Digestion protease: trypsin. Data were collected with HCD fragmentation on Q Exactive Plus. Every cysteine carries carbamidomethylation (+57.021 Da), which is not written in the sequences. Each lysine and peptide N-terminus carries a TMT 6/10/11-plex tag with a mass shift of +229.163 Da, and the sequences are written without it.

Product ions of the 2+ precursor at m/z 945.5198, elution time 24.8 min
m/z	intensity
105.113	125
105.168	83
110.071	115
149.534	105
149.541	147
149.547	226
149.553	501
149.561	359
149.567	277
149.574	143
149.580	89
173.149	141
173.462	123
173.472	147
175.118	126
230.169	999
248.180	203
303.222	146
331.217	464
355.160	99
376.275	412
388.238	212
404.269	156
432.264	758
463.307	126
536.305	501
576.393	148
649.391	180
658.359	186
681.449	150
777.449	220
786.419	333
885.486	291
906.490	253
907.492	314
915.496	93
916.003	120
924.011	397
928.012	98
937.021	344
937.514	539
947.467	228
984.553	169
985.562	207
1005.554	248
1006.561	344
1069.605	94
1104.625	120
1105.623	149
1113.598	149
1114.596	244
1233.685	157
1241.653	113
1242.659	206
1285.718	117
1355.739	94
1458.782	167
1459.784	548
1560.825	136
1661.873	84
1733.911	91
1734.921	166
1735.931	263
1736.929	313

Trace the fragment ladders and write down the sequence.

The precursor ion (m/z 945.5198, charge 2+) has a neutral mass of 1889.025 Da.

y series, C-terminal residue first, counted from water plus a proton (19.018):
y1 376.275: +357.257 = K(+229.16)
y2 536.305: +160.030 = C(+57.02)
y3 649.391: +113.086 = L/I
y4 777.449: +128.058 = Q
y5 906.490: +129.041 = E
y6 1005.554: +99.064 = V
y7 1104.625: +99.071 = V
y? 1458.782: +354.157 = residues not identified by this step
How far from the last y ion to MH+? 431.25 = a gap that may be A + M, or T + T, after taking off the terminal +229.16 (this step gives no order)

b fragments, read from the N-terminus, starting with one proton (1.007):
b1 331.217: +330.210 = T with the terminal +229.16
b2 432.264: +101.047 = T
b4 658.359: +226.095 = a gap that may be E + P (this step gives no order)
b5 786.419: +128.060 = Q
b6 885.486: +99.067 = V
b7 984.553: +99.067 = V
b8 1113.598: +129.045 = E
b9 1241.653: +128.055 = Q
Last b -> MH+ - H2O (whole peptide): 630.37 = residues not identified by this step

Sequence with mass gaps: TT[226.095 Da]QVVEQLCK. L is written for L/I.

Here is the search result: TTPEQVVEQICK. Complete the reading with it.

226.095 Da is PE, whose residues add up to 226.095.
Calculated mass 1889.033 Da; observed 1889.025 Da.

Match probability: 0.99
Ions assigned: whole tag = 230.169 | b2+ = 432.264 | y2+ = 536.305 | b1+ = 331.217 | y1+ = 376.275 | b5+ = 786.419 | b6+ = 885.486 | y5+ = 906.490 | y6+ = 1005.554 | y4+ = 777.449 | b7+ iso1 = 985.562 | b4+ = 658.359 | y3+ = 649.391 | b7+ = 984.553 | y10+ = 1458.782 | a2+ = 404.269 | b8+ = 1113.598 | y7+ iso1 = 1105.623 | a1+ = 303.222 | y7+ = 1104.625 | b9+ = 1241.653 | int. PEQ = 355.160